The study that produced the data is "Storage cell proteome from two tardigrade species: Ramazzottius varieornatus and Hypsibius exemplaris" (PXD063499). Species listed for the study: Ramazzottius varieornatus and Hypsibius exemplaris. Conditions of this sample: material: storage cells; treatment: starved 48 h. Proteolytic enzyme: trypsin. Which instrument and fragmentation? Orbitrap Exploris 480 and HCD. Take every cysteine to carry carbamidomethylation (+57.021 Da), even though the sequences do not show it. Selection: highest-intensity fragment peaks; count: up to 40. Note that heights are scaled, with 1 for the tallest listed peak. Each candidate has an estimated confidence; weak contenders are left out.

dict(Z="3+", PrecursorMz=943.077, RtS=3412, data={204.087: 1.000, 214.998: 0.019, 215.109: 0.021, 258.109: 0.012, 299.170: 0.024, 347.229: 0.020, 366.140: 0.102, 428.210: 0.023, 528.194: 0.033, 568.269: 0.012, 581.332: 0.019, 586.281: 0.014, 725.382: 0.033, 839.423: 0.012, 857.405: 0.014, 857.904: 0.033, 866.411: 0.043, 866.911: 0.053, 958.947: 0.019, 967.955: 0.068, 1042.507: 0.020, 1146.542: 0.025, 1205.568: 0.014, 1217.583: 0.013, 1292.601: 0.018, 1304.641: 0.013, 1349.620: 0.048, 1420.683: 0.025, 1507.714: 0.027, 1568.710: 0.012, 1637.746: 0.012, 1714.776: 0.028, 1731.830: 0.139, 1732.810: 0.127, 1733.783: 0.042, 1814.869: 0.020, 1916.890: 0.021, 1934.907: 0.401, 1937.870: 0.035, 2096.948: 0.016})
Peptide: LGQESAGSYN[Glycan:HexNAc3Hex3]GSSFTVK
Est. probability: 90%
Not ruled out: nothing close
Theoretical neutral mass: 2826.2077 Da; Share of listed intensity explained: 78%; Cleavages seen: 8 of 16; Protein: SAHS8 (RvY_02430-1, A0A1D1UJQ1); Location: 101-117; Protein's organism: Ramazzottius varieornatus; Neutral mass: 2826.209 Da; Residues the ladder does not order: L1-Q3, G7-Y9, G11-S12, S13-F14, T15-K17
Peak assignments: y3 347.229, y5 581.332, y7 725.382, y8 839.423, y11 1146.542, y12 1217.583, b3 299.170, b4 428.210, b6 586.281, b6-H2O 568.269, ox HexNAc 204.087, ox HexHexNAc 366.140, ox Hex2HexNAc 528.194, Y0++ 866.411, Y1++ 967.955, Y0 1731.830, Y1 1934.907, int. QE 258.109, Y0++ isotope 866.911